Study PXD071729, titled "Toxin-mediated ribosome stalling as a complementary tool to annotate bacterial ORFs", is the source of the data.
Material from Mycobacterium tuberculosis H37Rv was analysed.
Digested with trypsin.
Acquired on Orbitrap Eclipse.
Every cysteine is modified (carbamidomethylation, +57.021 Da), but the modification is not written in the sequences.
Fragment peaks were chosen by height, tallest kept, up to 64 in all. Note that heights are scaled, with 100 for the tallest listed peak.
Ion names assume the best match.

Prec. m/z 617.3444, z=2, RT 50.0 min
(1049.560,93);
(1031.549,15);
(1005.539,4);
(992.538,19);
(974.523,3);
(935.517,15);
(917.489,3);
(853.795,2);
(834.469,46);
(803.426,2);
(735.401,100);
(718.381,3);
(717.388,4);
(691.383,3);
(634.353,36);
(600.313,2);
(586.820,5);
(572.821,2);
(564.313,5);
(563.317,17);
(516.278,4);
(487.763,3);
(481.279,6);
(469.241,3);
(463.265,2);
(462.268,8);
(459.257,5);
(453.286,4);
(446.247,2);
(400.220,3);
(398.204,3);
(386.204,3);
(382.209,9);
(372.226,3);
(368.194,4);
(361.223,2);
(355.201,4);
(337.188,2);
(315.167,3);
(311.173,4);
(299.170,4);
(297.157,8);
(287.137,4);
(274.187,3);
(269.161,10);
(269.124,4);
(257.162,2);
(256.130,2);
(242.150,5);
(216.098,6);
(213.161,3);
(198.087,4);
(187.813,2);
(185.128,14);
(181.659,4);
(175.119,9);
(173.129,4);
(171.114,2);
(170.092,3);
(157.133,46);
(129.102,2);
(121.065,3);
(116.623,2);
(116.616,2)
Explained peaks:
mz,ion
175.119,y1 +R
274.187,y2 +V
361.223,y3 +S
462.268,y4 +T
563.317,y5 +T
634.353,y6 +A
735.401,y7 +T
834.469,y8 +V
935.517,y9 +T
992.538,y10 +G
1049.560,y11 +G
185.128,b2 +AL
242.150,b3 +G
299.170,b4 +G
400.220,b5 +T
257.162,y2-NH3
717.388,y7-H2O
718.381,y7-NH3
459.257,y9-H2O²⁺
974.523,y10-H2O
487.763,y10-H2O²⁺
1031.549,y11-H2O
516.278,y11-H2O²⁺
572.821,y12-H2O²⁺
382.209,b5-H2O
481.279,b6-H2O
157.133,a2
372.226,a5
171.114,internal LG
198.087,internal GGT-H2O
216.098,internal GGT
315.167,internal GGTV
Assignment: ALGGTVTATTSVR - 0.99
Chemical formula: C51H92N16O19 | Calculated mass: 1232.6725 Da | Error: +1.4 ppm | Matched intensity: 82% | Bonds covered: 11 of 12 | From protein: Conserved protein (Rv2680, O86317) | Location: 141-153 | Order taken from the database: A1-L2